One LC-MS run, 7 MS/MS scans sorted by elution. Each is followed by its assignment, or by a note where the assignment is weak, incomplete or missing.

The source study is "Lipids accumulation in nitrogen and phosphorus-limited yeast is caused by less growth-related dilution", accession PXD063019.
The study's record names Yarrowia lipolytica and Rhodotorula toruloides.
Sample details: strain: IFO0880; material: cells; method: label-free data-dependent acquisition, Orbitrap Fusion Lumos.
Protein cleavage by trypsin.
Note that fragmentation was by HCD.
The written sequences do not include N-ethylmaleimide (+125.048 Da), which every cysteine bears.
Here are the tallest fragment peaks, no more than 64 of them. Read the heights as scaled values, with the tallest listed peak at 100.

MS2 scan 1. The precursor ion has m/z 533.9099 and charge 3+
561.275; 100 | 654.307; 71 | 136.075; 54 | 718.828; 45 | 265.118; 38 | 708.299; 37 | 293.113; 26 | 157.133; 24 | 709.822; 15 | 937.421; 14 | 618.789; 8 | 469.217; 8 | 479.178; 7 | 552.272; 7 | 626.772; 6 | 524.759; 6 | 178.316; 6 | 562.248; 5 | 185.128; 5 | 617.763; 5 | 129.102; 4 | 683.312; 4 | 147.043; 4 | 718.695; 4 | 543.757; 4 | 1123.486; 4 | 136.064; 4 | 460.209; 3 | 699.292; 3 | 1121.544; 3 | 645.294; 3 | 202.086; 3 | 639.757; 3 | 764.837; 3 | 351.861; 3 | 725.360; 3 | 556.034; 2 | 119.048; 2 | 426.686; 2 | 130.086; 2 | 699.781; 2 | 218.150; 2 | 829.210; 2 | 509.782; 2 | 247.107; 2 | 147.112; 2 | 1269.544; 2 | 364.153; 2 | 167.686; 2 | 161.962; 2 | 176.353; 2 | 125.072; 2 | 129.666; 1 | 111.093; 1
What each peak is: -
Suggested sequence: no reliable match

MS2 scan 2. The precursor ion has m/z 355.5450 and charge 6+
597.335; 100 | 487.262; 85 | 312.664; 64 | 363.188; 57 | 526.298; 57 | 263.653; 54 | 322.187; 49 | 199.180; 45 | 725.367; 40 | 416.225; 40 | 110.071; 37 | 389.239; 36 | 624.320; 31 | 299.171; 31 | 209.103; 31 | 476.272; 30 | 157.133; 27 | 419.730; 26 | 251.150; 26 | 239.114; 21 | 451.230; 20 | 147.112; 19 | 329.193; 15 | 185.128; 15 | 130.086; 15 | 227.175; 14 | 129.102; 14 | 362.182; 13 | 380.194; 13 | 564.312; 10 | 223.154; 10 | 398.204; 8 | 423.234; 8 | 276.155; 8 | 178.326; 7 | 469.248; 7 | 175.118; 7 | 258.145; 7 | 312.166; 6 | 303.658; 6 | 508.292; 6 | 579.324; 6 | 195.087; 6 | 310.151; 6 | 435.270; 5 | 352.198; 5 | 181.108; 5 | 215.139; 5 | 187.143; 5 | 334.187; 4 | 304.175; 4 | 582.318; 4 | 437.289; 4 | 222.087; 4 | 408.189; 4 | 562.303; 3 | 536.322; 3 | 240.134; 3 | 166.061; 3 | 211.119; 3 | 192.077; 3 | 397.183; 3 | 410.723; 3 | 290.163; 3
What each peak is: -
Suggested sequence: unknown

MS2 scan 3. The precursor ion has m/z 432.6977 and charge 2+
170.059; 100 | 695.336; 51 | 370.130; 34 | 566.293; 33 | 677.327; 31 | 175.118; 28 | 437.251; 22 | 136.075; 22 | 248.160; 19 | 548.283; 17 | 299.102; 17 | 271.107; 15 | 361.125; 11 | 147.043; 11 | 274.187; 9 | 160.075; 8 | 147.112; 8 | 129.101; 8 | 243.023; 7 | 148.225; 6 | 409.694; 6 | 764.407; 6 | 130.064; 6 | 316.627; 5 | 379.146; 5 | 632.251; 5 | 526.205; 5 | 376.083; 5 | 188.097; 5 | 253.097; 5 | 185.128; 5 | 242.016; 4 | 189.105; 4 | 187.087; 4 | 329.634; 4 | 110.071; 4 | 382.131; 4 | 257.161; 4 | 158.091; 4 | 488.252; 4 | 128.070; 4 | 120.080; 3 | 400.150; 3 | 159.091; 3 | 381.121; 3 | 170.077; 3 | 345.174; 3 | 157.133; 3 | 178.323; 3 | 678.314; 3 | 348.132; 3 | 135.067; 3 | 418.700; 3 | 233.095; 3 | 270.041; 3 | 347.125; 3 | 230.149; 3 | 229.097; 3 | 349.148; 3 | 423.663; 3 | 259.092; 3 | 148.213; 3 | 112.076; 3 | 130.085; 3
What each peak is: -
Suggested sequence: unidentified

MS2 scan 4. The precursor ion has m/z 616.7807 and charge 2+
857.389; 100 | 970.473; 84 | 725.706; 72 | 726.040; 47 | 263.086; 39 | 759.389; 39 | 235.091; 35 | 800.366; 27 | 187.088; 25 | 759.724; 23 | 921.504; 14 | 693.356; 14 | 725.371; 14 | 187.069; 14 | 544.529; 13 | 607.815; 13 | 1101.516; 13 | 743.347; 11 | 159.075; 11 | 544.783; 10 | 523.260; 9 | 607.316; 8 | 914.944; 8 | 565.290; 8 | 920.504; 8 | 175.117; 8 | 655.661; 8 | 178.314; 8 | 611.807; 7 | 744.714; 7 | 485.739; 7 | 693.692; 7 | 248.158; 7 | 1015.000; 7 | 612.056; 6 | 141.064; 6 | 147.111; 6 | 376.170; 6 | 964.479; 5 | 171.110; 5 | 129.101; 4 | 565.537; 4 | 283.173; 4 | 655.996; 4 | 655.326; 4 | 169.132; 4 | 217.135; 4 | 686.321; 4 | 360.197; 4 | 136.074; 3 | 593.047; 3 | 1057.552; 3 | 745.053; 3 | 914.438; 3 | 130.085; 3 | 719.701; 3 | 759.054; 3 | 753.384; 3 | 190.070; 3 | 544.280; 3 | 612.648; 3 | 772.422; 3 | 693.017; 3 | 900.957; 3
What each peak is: -
Suggested sequence: no confident match

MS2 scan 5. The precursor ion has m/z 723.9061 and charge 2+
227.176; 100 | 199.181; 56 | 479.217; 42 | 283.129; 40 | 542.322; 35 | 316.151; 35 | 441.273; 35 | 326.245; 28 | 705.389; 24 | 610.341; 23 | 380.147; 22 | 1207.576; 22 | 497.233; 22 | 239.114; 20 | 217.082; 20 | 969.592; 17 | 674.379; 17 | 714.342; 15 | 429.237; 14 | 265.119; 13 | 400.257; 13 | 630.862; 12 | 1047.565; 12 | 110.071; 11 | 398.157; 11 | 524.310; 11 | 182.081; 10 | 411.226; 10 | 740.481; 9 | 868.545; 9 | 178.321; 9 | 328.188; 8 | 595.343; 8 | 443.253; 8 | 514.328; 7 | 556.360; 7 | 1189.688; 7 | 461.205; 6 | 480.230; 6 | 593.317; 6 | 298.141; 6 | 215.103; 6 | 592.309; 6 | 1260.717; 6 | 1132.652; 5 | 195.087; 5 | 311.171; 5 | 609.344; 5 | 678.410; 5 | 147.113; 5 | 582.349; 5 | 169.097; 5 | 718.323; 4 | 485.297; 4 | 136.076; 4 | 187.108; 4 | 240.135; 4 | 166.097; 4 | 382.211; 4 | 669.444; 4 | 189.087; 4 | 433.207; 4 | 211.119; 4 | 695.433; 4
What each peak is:
147.113,y1
1132.652,y10
1189.688,y11
595.343,y11 2+
443.253,b4
542.322,b5
705.389,b6
240.135,b2-H2O
298.141,b3-NH3
524.310,b5-H2O
593.317,b11-H2O 2+
136.076,immonium Y
Suggested sequence: KEGKVYQGNAKPK, probability 0.40

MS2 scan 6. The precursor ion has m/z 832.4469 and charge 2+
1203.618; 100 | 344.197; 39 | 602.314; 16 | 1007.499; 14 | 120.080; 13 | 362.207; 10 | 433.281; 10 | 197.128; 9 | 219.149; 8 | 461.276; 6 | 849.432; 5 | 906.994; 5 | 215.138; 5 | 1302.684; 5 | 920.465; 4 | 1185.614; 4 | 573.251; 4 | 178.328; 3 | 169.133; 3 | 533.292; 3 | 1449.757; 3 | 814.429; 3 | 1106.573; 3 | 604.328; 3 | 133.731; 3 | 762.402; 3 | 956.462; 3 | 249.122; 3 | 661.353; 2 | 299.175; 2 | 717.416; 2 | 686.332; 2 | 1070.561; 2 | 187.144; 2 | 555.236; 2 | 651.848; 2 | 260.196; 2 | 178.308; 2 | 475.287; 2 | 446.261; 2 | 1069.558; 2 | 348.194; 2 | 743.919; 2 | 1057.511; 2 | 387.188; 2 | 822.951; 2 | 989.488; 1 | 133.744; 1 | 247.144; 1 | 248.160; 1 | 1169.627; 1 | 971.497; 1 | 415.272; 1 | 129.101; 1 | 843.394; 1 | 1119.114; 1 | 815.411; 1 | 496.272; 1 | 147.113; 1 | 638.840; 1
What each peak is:
147.113,y1
248.160,y2
475.287,y4
604.328,y5
661.353,y6
762.402,y7
849.432,y8
920.465,y9
1007.499,y10
1106.573,y11
1203.618,y12
602.314,y12 2+
1302.684,y13
651.848,y13 2+
1449.757,y14
215.138,b2
362.207,b3
461.276,b4
129.101,y1-H2O
989.488,y10-H2O
1185.614,y12-H2O
197.128,b2-H2O
344.197,b3-H2O
187.144,a2
433.281,a4
219.149,FV-CO internal
247.144,FV internal
249.122,TF internal
348.194,TFV internal
120.080,immonium F
Suggested sequence: ITFVPVSASTGENLTK, probability 0.95 or ITFVPVSATSGENLTK, probability 0.05
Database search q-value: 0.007 | Residues whose order the peaks leave open: I1-T2, N13-L14

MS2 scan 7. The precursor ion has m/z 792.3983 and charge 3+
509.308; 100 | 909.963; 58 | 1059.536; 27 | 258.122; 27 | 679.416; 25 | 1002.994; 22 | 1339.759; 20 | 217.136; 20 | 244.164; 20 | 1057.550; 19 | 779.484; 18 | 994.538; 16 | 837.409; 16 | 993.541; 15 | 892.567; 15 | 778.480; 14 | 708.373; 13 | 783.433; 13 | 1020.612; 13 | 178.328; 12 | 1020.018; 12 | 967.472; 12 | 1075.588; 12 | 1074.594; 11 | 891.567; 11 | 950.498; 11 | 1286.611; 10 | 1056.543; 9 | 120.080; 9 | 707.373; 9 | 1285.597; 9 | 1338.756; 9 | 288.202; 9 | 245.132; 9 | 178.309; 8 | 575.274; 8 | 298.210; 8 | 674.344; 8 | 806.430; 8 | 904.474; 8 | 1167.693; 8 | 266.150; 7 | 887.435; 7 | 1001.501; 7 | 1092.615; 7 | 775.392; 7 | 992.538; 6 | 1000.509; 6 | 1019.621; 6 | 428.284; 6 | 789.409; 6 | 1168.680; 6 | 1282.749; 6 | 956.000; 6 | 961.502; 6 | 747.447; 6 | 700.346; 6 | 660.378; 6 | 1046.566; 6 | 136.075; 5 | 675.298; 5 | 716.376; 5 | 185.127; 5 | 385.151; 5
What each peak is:
288.202,y2
575.274,y5
674.344,y6
837.409,y7
950.498,y8
909.963,y16 2+
967.472,y17 2+
1002.994,y18 2+
1059.536,y19 2+
258.122,b2
136.075,immonium Y
Suggested sequence: AWLADPAGRDQMILYVGDDLR, probability 0.90
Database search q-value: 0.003 | Organism: Rhodotorula toruloides | Residues whose order the peaks leave open: A1-W2, P6-I13, G17-D19, L20-R21
Another precursor seems to contribute: MLGNFQLVGIPPAPK (2+, m/z 791.44): y2 244.164, b2 245.132, y5 509.308, y7 679.416, y8 778.480, y9 891.567, y10 1019.621